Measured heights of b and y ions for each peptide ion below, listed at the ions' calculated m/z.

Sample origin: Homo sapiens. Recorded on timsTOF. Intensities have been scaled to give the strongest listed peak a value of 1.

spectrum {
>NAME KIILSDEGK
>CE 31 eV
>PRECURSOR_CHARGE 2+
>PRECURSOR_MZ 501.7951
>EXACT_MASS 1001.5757
MZ	Rel. Int.	ion
204.13	0.95	y(2)
242.19	0.28	b(2)
333.18	0.48	y(3)
355.27	0.56	b(3)
448.20	0.40	y(4)
468.35	0.29	b(4)
535.24	0.42	y(5)
555.39	0.37	b(5)
648.32	0.86	y(6)
670.41	0.34	b(6)
761.40	1.00	y(7)
799.46	0.42	b(7)
874.49	0.51	y(8)
}

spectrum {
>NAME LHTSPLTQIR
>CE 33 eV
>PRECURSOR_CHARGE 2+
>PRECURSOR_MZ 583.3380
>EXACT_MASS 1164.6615
MZ	Rel. Int.	ion
251.15	0.41	b(2)
288.20	0.36	y(2)
352.20	0.27	b(3)
439.23	0.28	b(4)
517.31	0.33	y(4)
630.39	0.45	y(5)
727.45	0.45	y(6)
750.41	0.56	b(7)
814.48	0.57	y(7)
878.47	0.31	b(8)
915.53	1.00	y(8)
}

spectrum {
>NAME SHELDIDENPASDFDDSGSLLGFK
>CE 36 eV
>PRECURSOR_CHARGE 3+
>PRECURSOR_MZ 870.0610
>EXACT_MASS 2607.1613
MZ	Rel. Int.	ion
351.20	0.07	y(3)
354.14	0.29	b(3)
464.29	0.32	y(4)
575.75	0.80	b(10)++
593.29	0.19	y(11)++
611.27	0.53	b(11)++
654.79	0.63	b(12)++
664.40	0.49	y(6)
695.34	0.48	b(6)
712.30	0.83	b(13)++
778.37	1.00	y(15)++
808.46	0.43	y(8)
835.39	0.60	y(16)++
939.41	0.17	b(8)
957.42	0.24	y(18)++
1016.41	0.53	b(19)++
1038.51	0.40	y(10)
1053.45	0.81	b(9)
1185.58	0.26	y(11)
1300.61	0.51	y(12)
1387.64	0.38	y(13)
}

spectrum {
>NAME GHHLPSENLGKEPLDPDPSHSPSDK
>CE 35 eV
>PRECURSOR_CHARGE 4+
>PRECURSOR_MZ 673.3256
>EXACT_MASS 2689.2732
MZ	Rel. Int.	ion
332.15	0.39	b(3)
349.17	0.39	y(3)
427.70	0.76	y(8)++
445.23	0.49	b(4)
446.22	0.49	y(4)
485.22	0.47	y(9)++
493.25	1.00	b(9)++
521.76	0.46	b(10)++
533.26	0.30	y(5)
533.74	0.97	y(10)++
542.28	0.36	b(5)
585.80	0.27	b(11)++
591.26	0.74	y(11)++
650.33	0.33	b(12)++
670.32	0.28	y(6)
696.33	0.31	y(13)++
757.35	0.40	y(7)
758.36	0.33	b(7)
812.91	0.36	b(15)++
853.41	0.33	y(16)++
854.40	0.49	y(8)
872.40	0.30	b(8)
918.95	0.35	b(17)++
969.43	0.16	y(9)
985.48	0.25	b(9)
1042.51	0.30	b(10)
1066.48	0.21	y(10)
1123.53	0.47	y(21)++
1294.59	0.05	y(12)
1299.64	0.18	b(12)
}

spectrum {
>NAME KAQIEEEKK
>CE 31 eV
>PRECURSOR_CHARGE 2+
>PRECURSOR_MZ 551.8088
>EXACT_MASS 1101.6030
MZ	Rel. Int.	ion
275.21	0.50	y(2)
328.20	0.60	b(3)
404.25	0.71	y(3)
533.29	0.43	y(4)
662.34	1.00	y(5)
699.37	0.29	b(6)
775.42	0.81	y(6)
828.41	0.51	b(7)
903.48	0.52	y(7)
956.50	0.24	b(8)
974.52	0.42	y(8)
}

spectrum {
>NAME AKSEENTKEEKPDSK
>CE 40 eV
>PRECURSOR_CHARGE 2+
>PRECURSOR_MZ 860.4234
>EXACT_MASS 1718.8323
MZ	Rel. Int.	ion
287.17	1.00	b(3)
446.22	0.87	y(4)
545.26	0.30	b(5)
703.36	0.90	y(6)
832.40	0.65	y(7)
960.50	0.29	y(8)
1146.53	0.28	b(10)
1274.62	0.58	b(11)
}

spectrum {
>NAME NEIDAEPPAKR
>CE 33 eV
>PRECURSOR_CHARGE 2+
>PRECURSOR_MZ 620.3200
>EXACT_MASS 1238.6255
MZ	Rel. Int.	ion
244.09	0.57	b(2)
357.18	0.29	b(3)
374.25	0.06	y(3)
472.20	0.31	b(4)
543.24	0.43	b(5)
568.36	1.00	y(5)
672.28	0.71	b(6)
697.40	0.20	y(6)
768.44	0.29	y(7)
769.34	0.27	b(7)
883.46	0.79	y(8)
996.55	0.31	y(9)
1065.52	0.37	b(10)
}

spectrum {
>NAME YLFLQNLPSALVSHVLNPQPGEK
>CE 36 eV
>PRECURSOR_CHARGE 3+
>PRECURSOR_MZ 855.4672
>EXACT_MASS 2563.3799
MZ	Rel. Int.	ion
424.22	0.67	b(3)
430.23	0.93	y(4)
537.31	0.09	b(4)
665.37	0.64	b(5)
769.38	0.88	y(7)
779.41	0.66	b(6)
788.43	1.00	y(15)++
836.95	0.79	y(16)++
892.49	0.19	b(7)
893.50	0.57	y(17)++
950.52	0.52	y(18)++
981.54	0.20	y(9)
1004.06	0.33	b(18)++
1014.55	0.79	y(19)++
1071.09	0.70	y(20)++
1144.62	0.58	y(21)++
1145.12	0.58	b(21)++
}